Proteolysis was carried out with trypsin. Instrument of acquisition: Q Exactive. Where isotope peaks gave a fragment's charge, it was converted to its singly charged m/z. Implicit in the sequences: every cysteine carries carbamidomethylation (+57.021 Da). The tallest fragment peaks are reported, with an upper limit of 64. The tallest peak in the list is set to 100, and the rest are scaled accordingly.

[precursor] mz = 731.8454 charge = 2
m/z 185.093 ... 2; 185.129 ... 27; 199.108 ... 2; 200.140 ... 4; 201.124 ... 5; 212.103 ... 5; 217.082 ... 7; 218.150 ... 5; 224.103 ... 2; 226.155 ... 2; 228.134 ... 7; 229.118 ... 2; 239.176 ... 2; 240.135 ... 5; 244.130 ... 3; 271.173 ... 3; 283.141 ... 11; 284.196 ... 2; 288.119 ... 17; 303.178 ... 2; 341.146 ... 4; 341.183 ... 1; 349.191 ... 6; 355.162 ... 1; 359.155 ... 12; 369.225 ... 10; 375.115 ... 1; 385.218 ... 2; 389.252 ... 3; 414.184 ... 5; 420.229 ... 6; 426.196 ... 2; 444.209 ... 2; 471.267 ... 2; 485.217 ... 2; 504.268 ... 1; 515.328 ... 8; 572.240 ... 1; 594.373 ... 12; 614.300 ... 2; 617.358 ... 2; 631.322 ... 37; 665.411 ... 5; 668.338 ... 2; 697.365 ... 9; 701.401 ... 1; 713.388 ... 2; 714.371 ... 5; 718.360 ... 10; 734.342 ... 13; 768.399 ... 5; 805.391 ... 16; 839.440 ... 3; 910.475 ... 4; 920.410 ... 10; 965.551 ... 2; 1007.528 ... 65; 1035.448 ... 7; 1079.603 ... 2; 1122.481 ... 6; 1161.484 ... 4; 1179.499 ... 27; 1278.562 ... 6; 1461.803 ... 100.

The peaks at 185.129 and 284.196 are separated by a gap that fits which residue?
That is a gap of 99.067, so it matches valine (V) (residue mass 99.068).

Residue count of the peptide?
Number of residues: 15.

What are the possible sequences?
IAVGSDDSSPNAMAK
Assignment confidence: secure

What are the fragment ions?
b2 at 185.129, y2-H2O at 200.140, y2-NH3 at 201.124, y2 at 218.150, int AVG at 228.134, int VGS at 244.130, int PNA at 283.141, b3 at 284.196, y3 at 349.191, int VGSD at 359.155, int GSDD at 375.115, int PNAM at 414.184, y4 at 420.229, int PNAMA at 485.217, y6-NH3 at 614.300, y6 at 631.322, y7 at 718.360, y8 at 805.391, y9 at 920.410, y10 at 1035.448, y11 at 1122.481, y12-H2O at 1161.484, y12 at 1179.499, y13 at 1278.562

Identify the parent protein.
Nucleoporin SEH1 (SEH1L, Q96EE3), residues 182 to 196.